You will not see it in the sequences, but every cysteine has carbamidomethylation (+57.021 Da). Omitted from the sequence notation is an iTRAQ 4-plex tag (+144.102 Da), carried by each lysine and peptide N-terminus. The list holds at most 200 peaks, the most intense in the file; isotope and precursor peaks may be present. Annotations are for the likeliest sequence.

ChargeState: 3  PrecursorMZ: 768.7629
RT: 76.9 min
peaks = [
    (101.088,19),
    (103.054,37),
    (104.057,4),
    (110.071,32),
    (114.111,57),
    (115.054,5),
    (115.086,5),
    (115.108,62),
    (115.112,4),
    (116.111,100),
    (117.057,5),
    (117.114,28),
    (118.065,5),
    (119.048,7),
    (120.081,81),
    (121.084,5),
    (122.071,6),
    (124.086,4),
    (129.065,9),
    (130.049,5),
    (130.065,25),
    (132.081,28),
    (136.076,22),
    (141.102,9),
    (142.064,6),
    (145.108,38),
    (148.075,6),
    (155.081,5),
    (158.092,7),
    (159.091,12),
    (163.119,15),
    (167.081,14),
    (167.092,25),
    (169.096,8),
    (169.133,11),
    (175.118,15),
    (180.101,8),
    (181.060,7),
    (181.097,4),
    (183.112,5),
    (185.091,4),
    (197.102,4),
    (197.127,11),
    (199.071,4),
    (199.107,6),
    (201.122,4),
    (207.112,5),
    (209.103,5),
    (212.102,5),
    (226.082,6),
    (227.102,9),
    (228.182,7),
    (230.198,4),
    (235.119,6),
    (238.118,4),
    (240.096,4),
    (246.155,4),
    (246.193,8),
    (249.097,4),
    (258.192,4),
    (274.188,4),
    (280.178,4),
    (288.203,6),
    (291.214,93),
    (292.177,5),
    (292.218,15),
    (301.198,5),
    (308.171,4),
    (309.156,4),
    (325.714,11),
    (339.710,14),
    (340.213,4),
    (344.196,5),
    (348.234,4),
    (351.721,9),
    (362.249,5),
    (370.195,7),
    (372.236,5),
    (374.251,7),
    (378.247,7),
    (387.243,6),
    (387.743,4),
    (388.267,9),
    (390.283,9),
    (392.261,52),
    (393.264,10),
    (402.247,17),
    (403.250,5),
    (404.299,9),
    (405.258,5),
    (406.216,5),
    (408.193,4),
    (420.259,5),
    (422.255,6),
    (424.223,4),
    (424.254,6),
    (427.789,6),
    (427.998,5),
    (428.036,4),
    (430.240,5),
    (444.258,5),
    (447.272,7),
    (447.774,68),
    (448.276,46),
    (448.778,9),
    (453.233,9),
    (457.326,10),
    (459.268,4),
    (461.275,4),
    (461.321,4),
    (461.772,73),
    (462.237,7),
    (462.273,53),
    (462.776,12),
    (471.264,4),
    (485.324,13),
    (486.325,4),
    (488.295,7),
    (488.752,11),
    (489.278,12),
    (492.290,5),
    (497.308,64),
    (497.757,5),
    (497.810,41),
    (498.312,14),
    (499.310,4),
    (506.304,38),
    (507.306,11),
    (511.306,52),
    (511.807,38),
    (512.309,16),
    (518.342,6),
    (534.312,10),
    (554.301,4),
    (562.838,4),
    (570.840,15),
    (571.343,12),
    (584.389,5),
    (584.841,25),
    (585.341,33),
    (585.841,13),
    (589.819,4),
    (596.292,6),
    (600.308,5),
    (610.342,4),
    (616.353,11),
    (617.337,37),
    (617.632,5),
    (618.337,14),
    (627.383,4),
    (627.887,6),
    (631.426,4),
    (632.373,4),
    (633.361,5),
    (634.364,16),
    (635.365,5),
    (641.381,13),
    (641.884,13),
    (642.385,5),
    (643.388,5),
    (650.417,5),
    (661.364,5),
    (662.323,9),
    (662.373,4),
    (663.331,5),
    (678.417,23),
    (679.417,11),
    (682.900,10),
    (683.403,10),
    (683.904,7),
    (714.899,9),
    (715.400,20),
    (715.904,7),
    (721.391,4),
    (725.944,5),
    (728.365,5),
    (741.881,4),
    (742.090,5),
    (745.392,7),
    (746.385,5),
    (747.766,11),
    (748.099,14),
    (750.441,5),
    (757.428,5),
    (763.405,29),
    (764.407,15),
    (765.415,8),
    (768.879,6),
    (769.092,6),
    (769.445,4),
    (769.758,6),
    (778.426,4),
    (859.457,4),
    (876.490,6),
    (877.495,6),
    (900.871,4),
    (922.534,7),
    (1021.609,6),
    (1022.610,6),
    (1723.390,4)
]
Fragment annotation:
- y1, 291.21
- y2, 392.26
- y3, 506.30
- y4, 634.36
- y5, 763.41
- y6, 876.49
- b1, 292.18
- b2, 406.22
- b3, 678.42
- b3(2+), 339.71
- b5, 922.53
- b5(2+), 461.77
- b6, 1021.61
- b6(2+), 511.31
- b7(2+), 584.84
- b8(2+), 641.38
- b9(2+), 714.90
- y1-NH3, 274.19
- y2-H2O, 374.25
- y3-H2O, 488.30
- y3-NH3, 489.28
- y4-H2O, 616.35
- y4-NH3, 617.34
- y5-H2O, 745.39
- y5-NH3, 746.39
- y6-NH3, 859.46
- b8-H2O(2+), 632.37
- a3, 650.42
- int(PFV), 344.20
- int(FLM(+15.99)), 408.19
- imm F, 120.08
- intact tag, 145.11
- reporter ion, 114.11
- reporter ion, 115.11
- reporter ion, 115.11
- reporter ion, 116.11
- reporter ion, 117.11
- imm F M+1, 121.08
- y1 M+1, 292.22
- b3(2+) M+1, 340.21
- y2 M+1, 393.26
- b5(2+) M+1, 462.27
- b5(2+) M+2, 462.78
- y3 M+1, 507.31
- b6(2+) M+1, 511.81
- b6(2+) M+2, 512.31
- b7(2+) M+1, 585.34
- b7(2+) M+2, 585.84
- y4-NH3 M+1, 618.34
- y4 M+1, 635.37
- b8(2+) M+1, 641.88
- b8(2+) M+2, 642.39
- b3 M+1, 679.42
- y5 M+1, 764.41
- y5 M+2, 765.42
- y6 M+1, 877.50
- b6 M+1, 1022.61
Top hit: FNKPFVFLM(+15.99)IEQNTK, probability 99%
Modified residues: oxidation on M9 | Formula: C100[13C]9H170N23[15N]3O26S | Calculated mass: 2303.2713 Da | Share of listed intensity explained: 49% | Bond coverage: 13 of 14 | From protein: Alpha-1-antitrypsin (SERPINA1, P01009) | Protein positions: 390-404 | Species: Homo sapiens | Observed mass: 2303.267 Da | Order not shown by the fragments: P4-F5

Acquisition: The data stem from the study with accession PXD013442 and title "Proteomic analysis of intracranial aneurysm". The sample was taken from Homo sapiens. Experimental condition: material: brain vessel tissue; groups in itraq mix: control and three intracranial aneurysm subgroups (pooled). For digestion, trypsin was used. Spectra were recorded on LTQ Orbitrap using HCD fragmentation.